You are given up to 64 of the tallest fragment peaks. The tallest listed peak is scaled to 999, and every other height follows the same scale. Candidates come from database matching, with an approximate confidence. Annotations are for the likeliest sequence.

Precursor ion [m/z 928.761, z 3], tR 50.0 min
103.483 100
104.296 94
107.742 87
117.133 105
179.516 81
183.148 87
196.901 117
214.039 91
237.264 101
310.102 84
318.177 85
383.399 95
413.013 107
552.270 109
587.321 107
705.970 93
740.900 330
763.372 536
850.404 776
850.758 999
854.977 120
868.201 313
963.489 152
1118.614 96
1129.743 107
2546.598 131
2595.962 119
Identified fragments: y8 (850.404), y7 (763.372), y9 (963.489), internal PIGGYV (587.321), y3 (318.177)
Assignment: ALPIGGYVSM(ox)EGEDEEQISPNSFGNK, possible
Neutral mass: 2783.261 Da

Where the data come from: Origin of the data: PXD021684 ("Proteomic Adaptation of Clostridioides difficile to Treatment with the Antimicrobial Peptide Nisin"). Species: Clostridioides difficile 630. The enzyme used for digestion was trypsin. Dissociation method: HCD.